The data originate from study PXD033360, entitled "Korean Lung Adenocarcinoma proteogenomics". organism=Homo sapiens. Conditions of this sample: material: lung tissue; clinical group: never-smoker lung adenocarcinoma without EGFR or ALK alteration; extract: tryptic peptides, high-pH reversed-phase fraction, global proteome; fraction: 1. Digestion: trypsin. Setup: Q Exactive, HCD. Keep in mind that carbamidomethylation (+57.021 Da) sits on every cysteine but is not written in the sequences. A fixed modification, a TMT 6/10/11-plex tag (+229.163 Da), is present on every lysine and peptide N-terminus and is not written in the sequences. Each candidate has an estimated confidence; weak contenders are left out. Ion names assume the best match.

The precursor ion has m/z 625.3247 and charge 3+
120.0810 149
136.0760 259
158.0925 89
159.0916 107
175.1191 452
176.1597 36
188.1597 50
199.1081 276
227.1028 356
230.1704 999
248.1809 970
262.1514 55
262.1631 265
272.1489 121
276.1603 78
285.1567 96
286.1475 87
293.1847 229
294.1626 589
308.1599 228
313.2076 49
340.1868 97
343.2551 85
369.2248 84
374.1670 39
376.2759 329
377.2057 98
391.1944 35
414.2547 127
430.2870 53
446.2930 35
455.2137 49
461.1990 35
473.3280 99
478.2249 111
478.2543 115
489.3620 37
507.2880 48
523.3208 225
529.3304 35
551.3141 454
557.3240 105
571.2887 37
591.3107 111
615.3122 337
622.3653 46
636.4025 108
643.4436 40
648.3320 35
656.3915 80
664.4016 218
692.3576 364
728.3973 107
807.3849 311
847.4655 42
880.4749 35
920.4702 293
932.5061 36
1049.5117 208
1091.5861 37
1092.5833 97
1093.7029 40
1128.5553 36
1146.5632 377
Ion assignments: 175.1191: y1; 391.1944: y3; 478.2249: y4; 591.3107: y5; 692.3576: y6; 807.3849: y7; 920.4702: y8; 1049.5117: y9; 1146.5632: y10; 377.2057: b1; 478.2543: b2; 615.3122: b3; 308.1599: b3++; 728.3973: b4; 158.0925: y1-NH3; 286.1475: y2-H2O; 374.1670: y3-NH3; 461.1990: y4-NH3; 1128.5553: y10-H2O; 414.2547: b2-CH4SO; 551.3141: b3-CH4SO; 664.4016: b4-CH4SO; 340.1868: int LPE; 455.2137: int PELD; 230.1704: intact tag
Leading candidate: M(+15.99)THLPELDTLSSER - 0.99
Modifications: oxidation on M1
Theoretical neutral mass: 1872.9454 Da
Precursor mass error: +3.7 ppm
Cleavages seen: 12 of 13
Protein match: Protein transport protein Sec24B (SEC24B, O95487)
Location: 1196-1209
Neutral mass: 1872.952 Da